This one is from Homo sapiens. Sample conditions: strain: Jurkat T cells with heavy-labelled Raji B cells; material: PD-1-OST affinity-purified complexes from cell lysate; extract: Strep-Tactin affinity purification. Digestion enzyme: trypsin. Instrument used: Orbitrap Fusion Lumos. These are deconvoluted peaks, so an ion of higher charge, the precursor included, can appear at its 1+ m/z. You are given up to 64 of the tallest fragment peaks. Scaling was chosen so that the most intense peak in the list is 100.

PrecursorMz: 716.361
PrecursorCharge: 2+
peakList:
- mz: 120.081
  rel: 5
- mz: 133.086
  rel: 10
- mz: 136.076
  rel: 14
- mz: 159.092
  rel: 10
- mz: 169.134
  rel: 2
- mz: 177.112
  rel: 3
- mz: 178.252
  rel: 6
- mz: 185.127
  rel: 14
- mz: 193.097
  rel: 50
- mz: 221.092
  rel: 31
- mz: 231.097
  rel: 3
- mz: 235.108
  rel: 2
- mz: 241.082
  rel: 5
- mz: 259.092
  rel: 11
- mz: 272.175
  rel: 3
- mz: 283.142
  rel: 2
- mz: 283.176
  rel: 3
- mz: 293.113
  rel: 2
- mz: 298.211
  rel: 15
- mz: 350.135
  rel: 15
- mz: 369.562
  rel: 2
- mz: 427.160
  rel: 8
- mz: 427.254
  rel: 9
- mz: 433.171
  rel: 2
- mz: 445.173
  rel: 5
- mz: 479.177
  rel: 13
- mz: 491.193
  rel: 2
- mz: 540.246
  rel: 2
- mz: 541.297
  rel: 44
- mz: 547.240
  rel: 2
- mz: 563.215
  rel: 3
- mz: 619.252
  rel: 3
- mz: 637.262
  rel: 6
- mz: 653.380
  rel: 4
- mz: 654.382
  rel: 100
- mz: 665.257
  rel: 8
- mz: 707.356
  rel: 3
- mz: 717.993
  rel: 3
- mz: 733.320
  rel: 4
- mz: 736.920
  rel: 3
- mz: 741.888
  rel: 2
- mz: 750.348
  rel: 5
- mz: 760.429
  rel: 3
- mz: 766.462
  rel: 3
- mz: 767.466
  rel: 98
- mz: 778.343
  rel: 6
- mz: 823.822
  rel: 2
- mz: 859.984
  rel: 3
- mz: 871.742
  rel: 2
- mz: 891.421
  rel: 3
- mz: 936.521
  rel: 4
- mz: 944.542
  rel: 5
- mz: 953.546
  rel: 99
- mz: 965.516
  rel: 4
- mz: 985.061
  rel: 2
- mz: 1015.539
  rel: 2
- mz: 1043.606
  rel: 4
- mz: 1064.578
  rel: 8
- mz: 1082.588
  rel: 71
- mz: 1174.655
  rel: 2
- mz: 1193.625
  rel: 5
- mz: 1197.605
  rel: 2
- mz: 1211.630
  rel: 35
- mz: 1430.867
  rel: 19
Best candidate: GYEEWLLNEIR(+10.01) - very high
Modified residues: a heavy SILAC label on R11
Monoisotopic mass: 1430.7069 Da
Share of listed intensity explained: 85%
Bonds covered: 9 of 10
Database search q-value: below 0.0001
Stretches of unproven order: G1-Y2
Fragment matches:
imm Y	136.08
imm W	159.09
y1	185.13
a2	193.10
b2	221.09
internal EE-CO	231.10
internal EE-H2O	241.08
internal EE	259.09
internal YE	293.11
y2	298.21
b3	350.14
internal EEW-H2O	427.16
y3	427.25
internal EEW	445.17
b4	479.18
y4	541.30
a5	637.26
y5	654.38
b5	665.26
parent-H2O 2+	707.36
a6	750.35
y6	767.47
b6	778.34
b7	891.42
y7-NH3	936.52
y7	953.55
y8-H2O	1064.58
y8	1082.59
y9-H2O	1193.63
y9	1211.63